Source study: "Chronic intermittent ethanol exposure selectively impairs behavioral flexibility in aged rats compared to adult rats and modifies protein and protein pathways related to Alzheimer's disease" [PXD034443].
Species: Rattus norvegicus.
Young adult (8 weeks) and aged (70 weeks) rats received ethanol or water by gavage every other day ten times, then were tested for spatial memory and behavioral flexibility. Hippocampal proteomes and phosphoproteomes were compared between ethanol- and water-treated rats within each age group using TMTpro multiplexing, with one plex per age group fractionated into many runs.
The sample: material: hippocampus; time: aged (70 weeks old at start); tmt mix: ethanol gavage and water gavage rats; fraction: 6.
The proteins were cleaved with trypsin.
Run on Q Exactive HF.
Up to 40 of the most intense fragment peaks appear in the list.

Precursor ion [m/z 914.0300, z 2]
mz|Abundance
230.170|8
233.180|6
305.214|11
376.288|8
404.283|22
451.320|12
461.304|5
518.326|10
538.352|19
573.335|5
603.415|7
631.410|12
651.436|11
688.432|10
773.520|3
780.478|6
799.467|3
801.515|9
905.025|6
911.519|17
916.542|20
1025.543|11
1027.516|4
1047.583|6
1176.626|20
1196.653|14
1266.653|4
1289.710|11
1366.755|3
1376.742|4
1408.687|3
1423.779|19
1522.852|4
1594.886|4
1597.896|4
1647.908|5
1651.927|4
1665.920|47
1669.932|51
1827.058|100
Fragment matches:
y1+: 451.32
y2+: 538.35
y3+: 651.44
y4+: 780.48
y5+: 911.52
y8+: 1196.65
y10+: 1366.76
y11+: 1423.78
b1+: 404.28
b2+: 461.30
b3+: 518.33
b4+: 631.41
b5+: 688.43
b6+: 801.52
b7+: 916.54
b8+: 1047.58
b9+: 1176.63
b10+: 1289.71
b11+: 1376.74
a1+: 376.29
a4+: 603.42
a6+: 773.52
parent-H2O++: 905.03
parent+: 1827.06
tag ion: 305.21
Sequence: [TMTpro]-VGGIGIDMEISK[TMTpro] [99%]
Modified residues: a TMTpro tag on the N-terminus and a TMTpro tag on K12; Chemical formula: C68[13C]14H141N15[15N]4O24S; Calculated monoisotopic mass: 1826.0469 Da; Share of listed intensity explained: 69%; Bonds covered: 11 of 11; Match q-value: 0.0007; Observed mass: 1826.045 Da; Termini: one end was not made by the enzyme; Residues the ladder does not order: none